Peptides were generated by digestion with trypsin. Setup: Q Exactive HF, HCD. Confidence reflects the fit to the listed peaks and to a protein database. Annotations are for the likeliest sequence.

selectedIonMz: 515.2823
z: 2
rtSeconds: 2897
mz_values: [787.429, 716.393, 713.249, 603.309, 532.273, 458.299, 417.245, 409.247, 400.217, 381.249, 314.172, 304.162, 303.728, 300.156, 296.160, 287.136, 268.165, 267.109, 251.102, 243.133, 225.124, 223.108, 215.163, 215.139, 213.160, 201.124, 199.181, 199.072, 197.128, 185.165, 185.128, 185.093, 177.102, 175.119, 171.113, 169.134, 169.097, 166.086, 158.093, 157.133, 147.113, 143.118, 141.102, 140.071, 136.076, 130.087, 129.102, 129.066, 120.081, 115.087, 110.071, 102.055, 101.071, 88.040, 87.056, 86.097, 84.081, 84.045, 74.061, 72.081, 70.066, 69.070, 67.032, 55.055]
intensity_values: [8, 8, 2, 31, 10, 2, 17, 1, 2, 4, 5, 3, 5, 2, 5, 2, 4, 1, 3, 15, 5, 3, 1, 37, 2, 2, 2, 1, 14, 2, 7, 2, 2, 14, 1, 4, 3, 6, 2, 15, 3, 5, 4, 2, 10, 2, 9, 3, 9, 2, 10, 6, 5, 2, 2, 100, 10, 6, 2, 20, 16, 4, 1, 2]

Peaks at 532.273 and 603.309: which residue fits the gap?
Observed difference: 71.036. Matching residue: alanine (A). Residue mass: 71.037.

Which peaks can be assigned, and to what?
175.119 -> y1, 304.162 -> y2, 417.245 -> y3, 532.273 -> y4, 603.309 -> y5, 716.393 -> y6, 787.429 -> y7, 243.133 -> b2, 314.172 -> b3, 158.093 -> y1-NH3, 287.136 -> y2-NH3, 400.217 -> y3-NH3, 225.124 -> b2-H2O, 296.160 -> b3-H2O, 409.247 -> b4-H2O, 102.055 -> a1, 215.139 -> a2, 157.133 -> LA-CO internal, 185.128 -> LA internal, 300.156 -> IAD internal, 84.045 -> imm(E-H2O), 86.097 -> imm(L/I), 88.040 -> imm(D)

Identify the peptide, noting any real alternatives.
ELAIADLER
Confidence: 99%
Could also be: n/a

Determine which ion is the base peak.
Peak at m/z 86.097, assigned imm(L/I): the immonium ion of leucine or isoleucine.

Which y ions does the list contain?
y1, y2, y3, y4, y5, y6 and y7.

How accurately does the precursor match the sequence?
The deviation from the calculated m/z of 515.2824 is -0.2 ppm.